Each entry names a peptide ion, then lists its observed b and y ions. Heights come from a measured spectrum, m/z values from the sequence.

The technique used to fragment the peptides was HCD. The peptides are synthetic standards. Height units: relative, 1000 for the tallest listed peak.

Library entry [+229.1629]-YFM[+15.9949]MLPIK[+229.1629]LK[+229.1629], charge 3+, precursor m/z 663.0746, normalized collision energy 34
(376.276 400) [y1]
(393.234 380) [b1]
(423.812 220) [y3^2]
(489.360 250) [y2]
(528.881 1000) [y5^2]
(540.302 170) [b2]
(585.423 190) [y6^2]
(650.943 190) [y7^2]
(687.337 150) [b3]
(724.461 90) [y8^2]
(749.932 160) [b8^2]
(797.995 160) [y9^2]
(806.474 130) [b9^2]
(818.378 240) [b4]
(846.618 90) [y3]
(931.462 150) [b5]
(1056.755 290) [y5]

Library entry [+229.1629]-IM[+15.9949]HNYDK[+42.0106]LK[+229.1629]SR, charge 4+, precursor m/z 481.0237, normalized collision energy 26
(175.119 40) [y1]
(310.208 20) [y3^2]
(314.178 350) [b3^2]
(343.254 100) [b1]
(366.750 50) [y4^2]
(371.199 580) [b4^2]
(394.234 30) [y7^3]
(432.249 40) [y8^3]
(451.803 400) [y5^2]
(452.731 120) [b5^2]
(477.935 160) [y9^3]
(490.290 240) [b2]
(509.316 620) [y6^2]
(510.245 150) [b6^2]
(526.947 10) [y10^3]
(553.981 40) [b9^3]
(582.992 40) [b10^3]
(590.848 1000) [y7^2]
(627.349 80) [b3]
(647.869 860) [y8^2]
(716.399 80) [y9^2]

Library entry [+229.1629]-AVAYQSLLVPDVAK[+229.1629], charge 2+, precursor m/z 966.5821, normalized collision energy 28
(301.207 110) [b1]
(376.276 130) [y1]
(400.276 200) [b2]
(447.313 100) [y2]
(471.313 180) [b3]
(546.381 260) [y3]
(634.376 170) [b4]
(661.408 20) [y4]
(758.461 1000) [y5]
(762.435 180) [b5]
(849.467 120) [b6]
(857.529 200) [y6]
(962.551 180) [b7]
(970.613 160) [y7]
(1075.635 240) [b8]
(1083.698 50) [y8]
(1170.729 90) [y9]
(1174.703 350) [b9]
(1298.788 30) [y10]
(1386.783 30) [b11]
(1461.851 30) [y11]
(1532.889 20) [y12]
(1556.889 10) [b13]

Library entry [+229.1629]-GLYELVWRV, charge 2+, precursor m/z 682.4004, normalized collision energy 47
(274.187 50) [y2]
(287.192 260) [b1]
(400.276 310) [b2]
(460.267 100) [y3]
(559.335 30) [y4]
(563.339 360) [b3]
(672.419 70) [y5]
(692.382 1000) [b4]
(801.462 20) [y6]
(805.466 330) [b5]
(904.534 80) [b6]
(964.525 20) [y7]
(1090.613 20) [b7]

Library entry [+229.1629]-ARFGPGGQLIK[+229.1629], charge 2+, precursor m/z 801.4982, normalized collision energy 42
(301.207 220) [b1]
(376.276 1000) [y1]
(457.308 290) [b2]
(489.360 290) [y2]
(500.780 140) [b8^2]
(557.322 70) [b9^2]
(602.444 130) [y3]
(604.377 60) [b3]
(661.398 70) [b4]
(730.502 40) [y4]
(815.473 50) [b6]
(872.494 180) [b7]
(941.598 100) [y7]
(998.620 130) [y8]
(1000.553 130) [b8]
(1113.637 90) [b9]
(1145.688 80) [y9]
(1226.721 120) [b10]

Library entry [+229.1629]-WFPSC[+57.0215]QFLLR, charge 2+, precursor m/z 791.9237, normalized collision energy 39
(175.119 580) [y1]
(288.203 80) [y2]
(401.287 70) [y3]
(416.250 1000) [b1]
(510.768 40) [y8^2]
(548.355 80) [y4]
(563.318 710) [b2]
(676.414 60) [y5]
(747.403 180) [b4]
(836.445 60) [y6]
(907.433 140) [b5]
(923.477 90) [y7]
(1020.530 940) [y8]
(1035.492 230) [b6]
(1167.598 580) [y9]
(1182.560 160) [b7]
(1295.644 70) [b8]
(1408.729 100) [b9]